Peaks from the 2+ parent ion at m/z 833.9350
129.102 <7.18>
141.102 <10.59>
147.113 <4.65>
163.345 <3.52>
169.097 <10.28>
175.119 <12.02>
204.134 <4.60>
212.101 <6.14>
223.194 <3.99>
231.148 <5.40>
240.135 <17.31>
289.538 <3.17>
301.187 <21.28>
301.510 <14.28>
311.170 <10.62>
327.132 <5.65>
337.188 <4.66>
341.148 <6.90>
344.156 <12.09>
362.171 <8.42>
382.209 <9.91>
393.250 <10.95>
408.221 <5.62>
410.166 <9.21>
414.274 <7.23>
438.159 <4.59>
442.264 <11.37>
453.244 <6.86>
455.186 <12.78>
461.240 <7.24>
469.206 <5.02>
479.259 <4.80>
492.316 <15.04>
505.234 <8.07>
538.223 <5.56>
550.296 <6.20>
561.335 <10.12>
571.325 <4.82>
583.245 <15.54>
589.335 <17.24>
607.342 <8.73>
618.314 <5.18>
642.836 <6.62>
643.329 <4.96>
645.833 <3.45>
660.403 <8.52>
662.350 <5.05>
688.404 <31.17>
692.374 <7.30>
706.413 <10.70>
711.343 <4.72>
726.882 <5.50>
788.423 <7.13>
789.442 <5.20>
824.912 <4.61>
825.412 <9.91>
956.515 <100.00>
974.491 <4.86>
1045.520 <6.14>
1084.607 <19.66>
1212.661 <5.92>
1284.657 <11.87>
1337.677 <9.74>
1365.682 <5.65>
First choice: (+57.02)-GPDQQKPAGILSGGER (prob. 70%)
Peak assignments:
- 175.119: y1
- 505.234: y5
- 618.314: y6
- 788.423: y8
- 956.515: y10
- 1084.607: y11
- 1212.661: y12
- 212.101: b2
- 327.132: b3
- 455.186: b4
- 583.245: b5
- 711.343: b6
- 344.156: y3-NH3
- 662.350: y13-NH3++
- 438.159: b4-NH3
- 824.912: p-H2O++
- 825.412: p-NH3++
- 469.206: internal PDQQ

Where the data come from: The sample comes from Streptomyces peucetius subsp. caesius. The peptides result from digestion with trypsin. Instrument: Q Exactive HF; fragmentation: HCD.